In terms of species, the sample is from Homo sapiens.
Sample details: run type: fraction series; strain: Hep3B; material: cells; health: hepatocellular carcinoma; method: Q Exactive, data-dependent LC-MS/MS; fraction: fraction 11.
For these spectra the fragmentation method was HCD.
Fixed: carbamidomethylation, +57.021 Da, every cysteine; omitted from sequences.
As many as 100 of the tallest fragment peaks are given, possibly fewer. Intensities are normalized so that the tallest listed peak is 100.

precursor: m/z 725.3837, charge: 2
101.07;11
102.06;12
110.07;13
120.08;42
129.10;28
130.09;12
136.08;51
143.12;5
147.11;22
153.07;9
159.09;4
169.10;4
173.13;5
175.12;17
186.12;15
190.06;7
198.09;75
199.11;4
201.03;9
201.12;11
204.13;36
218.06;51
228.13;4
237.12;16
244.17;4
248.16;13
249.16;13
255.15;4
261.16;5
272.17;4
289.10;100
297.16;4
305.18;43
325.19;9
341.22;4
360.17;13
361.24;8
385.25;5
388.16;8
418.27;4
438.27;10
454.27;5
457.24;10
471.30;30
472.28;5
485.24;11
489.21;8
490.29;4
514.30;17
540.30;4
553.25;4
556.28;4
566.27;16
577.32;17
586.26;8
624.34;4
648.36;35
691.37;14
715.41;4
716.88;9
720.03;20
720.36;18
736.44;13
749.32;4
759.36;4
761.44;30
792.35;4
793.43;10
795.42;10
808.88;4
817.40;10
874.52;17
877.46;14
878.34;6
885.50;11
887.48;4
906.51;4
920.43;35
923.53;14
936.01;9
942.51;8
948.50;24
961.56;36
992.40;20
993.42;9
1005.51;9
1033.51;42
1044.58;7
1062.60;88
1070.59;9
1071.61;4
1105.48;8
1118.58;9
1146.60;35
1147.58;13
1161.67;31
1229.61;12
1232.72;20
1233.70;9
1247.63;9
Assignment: GCAVTSLLASELTK
How sure: 0.99
Other candidates: none
Modified residues: only the fixed ones
Formula: C61H108N16O22S
Precursor mass error: -1.1 ppm
Intensity explained: 37%
From protein: Protein diaphanous homolog 1 (DIAPH1, O60610)
Location: 1226-1239
Precursor neutral mass: 1448.753 Da
Marked peaks:
147.11: y(1)
248.16: y(2)
361.24: y(3)
490.29: y(4)
577.32: y(5)
648.36: y(6)
761.44: y(7)
874.52: y(8)
961.56: y(9)
1062.60: y(10)
1161.67: y(11)
1232.72: y(12)
218.06: b(2)
289.10: b(3)
388.16: b(4)
489.21: b(5)
129.10: y(1)-H2O
130.09: y(1)-NH3
472.28: y(4)-H2O
1044.58: y(10)-H2O
190.06: a(2)
360.17: a(4)
102.06: Imm-E